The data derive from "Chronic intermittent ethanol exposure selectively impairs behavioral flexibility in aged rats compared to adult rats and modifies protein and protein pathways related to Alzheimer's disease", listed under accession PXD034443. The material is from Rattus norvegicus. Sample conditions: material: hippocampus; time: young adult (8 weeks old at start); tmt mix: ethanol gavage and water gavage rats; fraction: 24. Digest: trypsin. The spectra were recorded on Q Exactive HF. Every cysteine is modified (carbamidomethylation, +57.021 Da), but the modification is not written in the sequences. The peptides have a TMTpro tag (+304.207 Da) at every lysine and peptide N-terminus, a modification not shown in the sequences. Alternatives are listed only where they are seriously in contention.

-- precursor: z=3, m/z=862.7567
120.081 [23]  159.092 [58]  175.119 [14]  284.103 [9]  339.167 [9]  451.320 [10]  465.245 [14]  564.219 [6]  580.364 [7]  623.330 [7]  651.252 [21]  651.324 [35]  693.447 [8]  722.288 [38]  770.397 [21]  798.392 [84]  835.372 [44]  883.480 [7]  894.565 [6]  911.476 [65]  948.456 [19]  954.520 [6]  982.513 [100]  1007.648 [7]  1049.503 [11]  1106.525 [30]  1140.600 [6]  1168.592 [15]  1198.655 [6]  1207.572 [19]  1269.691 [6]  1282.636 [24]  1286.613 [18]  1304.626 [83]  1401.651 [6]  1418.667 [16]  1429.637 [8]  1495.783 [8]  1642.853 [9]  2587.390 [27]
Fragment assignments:
| m/z | ion |
|---|---|
| 175.119 | y1 +R |
| 564.219 | y5 |
| 651.252 | y6 +S |
| 722.288 | y7 +A |
| 835.372 | y8 +L |
| 948.456 | y9 +L |
| 1049.503 | y10 +T |
| 1106.525 | y11 +G |
| 1207.572 | y12 +T |
| 1304.626 | y13 +P |
| 1418.667 | y14 +N |
| 465.245 | b1 +C |
| 651.324 | b2 +W |
| 798.392 | b3 +F |
| 911.476 | b4 +L |
| 982.513 | b5 +A |
| 1168.592 | b6 +W |
| 1282.636 | b7 +N |
| 1286.613 | y13-H2O |
| 1401.651 | y14-NH3 |
| 623.330 | a2 |
| 770.397 | a3 |
| 883.480 | a4 |
| 954.520 | a5 |
| 1140.600 | a6 |
| 120.081 | Imm-F |
| 159.092 | Imm-W |
Match: CWFLAWNPTGTLLASCGGDR
Conf.: very high, 99%
Next best: none
Theoretical neutral mass: 2585.2480 Da
Mass error: +0.1 ppm
Bond coverage: 16 of 19
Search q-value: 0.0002
Observed mass: 2585.248 Da
Residues whose order the peaks leave open: C16-D19